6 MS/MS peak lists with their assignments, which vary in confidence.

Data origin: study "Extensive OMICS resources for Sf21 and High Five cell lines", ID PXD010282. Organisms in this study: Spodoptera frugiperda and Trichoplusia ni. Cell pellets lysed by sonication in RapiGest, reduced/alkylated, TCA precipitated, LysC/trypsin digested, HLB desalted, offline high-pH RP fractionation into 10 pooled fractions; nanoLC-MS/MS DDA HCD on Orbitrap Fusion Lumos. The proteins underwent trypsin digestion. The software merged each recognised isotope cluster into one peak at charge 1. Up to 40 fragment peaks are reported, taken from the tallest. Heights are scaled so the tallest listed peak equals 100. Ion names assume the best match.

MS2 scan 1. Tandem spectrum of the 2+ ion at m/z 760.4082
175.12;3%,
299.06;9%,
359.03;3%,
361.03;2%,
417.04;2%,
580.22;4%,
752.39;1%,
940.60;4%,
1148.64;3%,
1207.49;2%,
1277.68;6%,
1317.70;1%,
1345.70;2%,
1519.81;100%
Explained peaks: y1 175.12, y8 940.60, y11 1277.68, b5 580.22, b12 1345.70, prec 1519.81
Shortlist:
  LEEADALVQQLLR with a sodium ion in place of a proton (+21.982 Da); the site is not settled: about even
Observed mass: 1518.802 Da

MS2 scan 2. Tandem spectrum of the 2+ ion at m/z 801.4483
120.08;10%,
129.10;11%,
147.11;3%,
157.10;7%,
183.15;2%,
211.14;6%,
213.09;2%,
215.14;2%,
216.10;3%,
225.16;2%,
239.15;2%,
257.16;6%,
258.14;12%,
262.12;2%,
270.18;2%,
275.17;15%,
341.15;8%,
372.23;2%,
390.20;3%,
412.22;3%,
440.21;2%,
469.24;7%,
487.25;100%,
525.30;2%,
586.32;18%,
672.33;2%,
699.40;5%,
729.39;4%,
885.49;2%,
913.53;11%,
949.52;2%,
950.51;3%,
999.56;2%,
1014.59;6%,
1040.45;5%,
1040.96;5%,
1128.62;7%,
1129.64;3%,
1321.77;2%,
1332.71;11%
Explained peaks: y1 147.11, y2 275.17, y3 390.20, y4 487.25, y5 586.32, y6 699.40, y8 913.53, y9 1014.59, y10 1128.62, y12 1332.71, b2 157.10, b3 270.18, y2-H2O 257.16, y2-NH3 258.14, y4-H2O 469.24, b7-NH3 672.33, b9-H2O 885.49, b10-NH3 999.56, a2 129.10, internal-PN(deam) 213.09, internal-TL 215.14, internal-NT 216.10, internal-FN 262.12, internal-PN(deam)Q 341.15, internal-VPN(deam)Q 440.21, imm F 120.08
Shortlist:
  GVLGFNTLTLVPN(deam)QK: almost certain
Mods: deamidation on N13 | Calculated monoisotopic mass: 1600.8825 Da | Bonds covered: 11 of 14 | Protein match: Xaa-Pro aminopeptidase ApepP isoform X1 (LOC113508972, A0A7E5X445) | Protein positions: 617-631 | Observed mass: 1600.882 Da

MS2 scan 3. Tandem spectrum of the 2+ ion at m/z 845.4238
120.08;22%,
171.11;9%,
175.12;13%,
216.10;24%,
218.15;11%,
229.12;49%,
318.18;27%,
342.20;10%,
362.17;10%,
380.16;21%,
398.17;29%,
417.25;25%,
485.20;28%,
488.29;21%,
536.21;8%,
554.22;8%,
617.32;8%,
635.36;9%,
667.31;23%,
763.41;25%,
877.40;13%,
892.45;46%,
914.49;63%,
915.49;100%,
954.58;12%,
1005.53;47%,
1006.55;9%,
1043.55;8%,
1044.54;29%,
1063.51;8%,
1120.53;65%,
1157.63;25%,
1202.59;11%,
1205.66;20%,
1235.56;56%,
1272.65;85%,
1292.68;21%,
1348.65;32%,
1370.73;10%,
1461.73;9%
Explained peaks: y2 218.15, y4 417.25, y5 488.29, y6 635.36, y7 763.41, y8 892.45, y9 1005.53, y11 1205.66, y12 1292.68, b4 398.17, b5 485.20, b11 1202.59, b4-H2O 380.16, b6-H2O 554.22, b7-H2O 667.31, imm F 120.08
Shortlist:
  QASQ(-nh3)SSLLEQFAAQAK: less likely
  Q(-nh3)ASQSSLLEQFAAQAK: less likely
Observed mass: 1688.833 Da

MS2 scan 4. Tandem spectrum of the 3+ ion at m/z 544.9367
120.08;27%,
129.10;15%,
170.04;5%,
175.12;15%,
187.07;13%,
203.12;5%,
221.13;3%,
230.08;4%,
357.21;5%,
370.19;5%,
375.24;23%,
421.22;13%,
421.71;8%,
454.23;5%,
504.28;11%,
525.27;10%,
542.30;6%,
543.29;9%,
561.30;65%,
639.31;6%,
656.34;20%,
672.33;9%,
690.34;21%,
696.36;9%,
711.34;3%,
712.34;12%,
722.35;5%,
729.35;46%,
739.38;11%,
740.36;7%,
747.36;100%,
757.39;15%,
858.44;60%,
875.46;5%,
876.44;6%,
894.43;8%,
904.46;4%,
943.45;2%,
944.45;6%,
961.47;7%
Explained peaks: y1 175.12, y3 375.24, y4 504.28, y5 561.30, y6 672.33, y7 729.35, y8 876.44, b3 357.21, b5 542.30, b6 656.34, b7 757.39, b8 904.46, b9 961.47, y5-H2O 543.29, y7-H2O 711.34, y7-NH3 712.34, b4-NH3 454.23, b5-NH3 525.27, b6-NH3 639.31, b7-H2O 739.38, b7-NH3 740.36, b7-H2O++ 370.19, b9-H2O 943.45, b9-NH3 944.45, internal-GE 187.07, internal-DN 230.08, imm F 120.08
Shortlist:
  KLDNANTFGE(-h2o)GESLR: more likely than not
  KLDNANT(-h2o)FGEGESLR: less likely
Observed mass: 1631.788 Da

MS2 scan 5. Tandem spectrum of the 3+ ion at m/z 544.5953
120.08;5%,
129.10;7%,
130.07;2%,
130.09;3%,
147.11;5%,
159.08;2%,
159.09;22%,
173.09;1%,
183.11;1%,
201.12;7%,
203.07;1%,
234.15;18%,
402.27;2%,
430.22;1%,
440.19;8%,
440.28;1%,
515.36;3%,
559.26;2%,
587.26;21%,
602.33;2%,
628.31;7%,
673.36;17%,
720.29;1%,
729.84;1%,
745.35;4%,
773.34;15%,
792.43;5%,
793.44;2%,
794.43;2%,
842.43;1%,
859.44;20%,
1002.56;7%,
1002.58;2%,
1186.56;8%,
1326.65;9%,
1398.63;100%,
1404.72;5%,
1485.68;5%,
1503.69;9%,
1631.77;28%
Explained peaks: y1 147.11, y2 234.15, y5 602.33, y6 673.36, y7 859.44, y7++ 430.22, b4 440.19, b5 587.26, b6 773.34, b9 1186.56, b11 1398.63, b12 1485.68, y1-H2O 129.10, y1-NH3 130.09, a5 559.26, a6 745.35, prec 1631.77, internal-DS 203.07, imm F 120.08, imm W 159.09
Shortlist:
  RN(-nh3)GEFWWARPDSK: more likely than not
Observed mass: 1630.764 Da

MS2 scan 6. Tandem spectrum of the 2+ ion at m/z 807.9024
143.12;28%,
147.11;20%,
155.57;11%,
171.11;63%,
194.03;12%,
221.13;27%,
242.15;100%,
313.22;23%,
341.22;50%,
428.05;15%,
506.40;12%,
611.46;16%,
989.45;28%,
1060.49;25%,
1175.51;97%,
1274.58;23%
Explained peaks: y1 147.11, y10 989.45, y11 1060.49, y12 1175.51, y13 1274.58, b2 171.11, b3 242.15, b4 341.22, y3-H2O 313.22, a2 143.12
Shortlist:
  AVAVVDANDAGGDEALK: highly likely
Mods: none | Calculated monoisotopic mass: 1613.7897 Da | Bonds covered: 7 of 16 | Protein match: UDP-glucose:glycoprotein glucosyltransferase (LOC113492729, A0A7E5VCZ8) | Protein positions: 333-349 | Observed mass: 1613.790 Da | Termini: one end was not made by the enzyme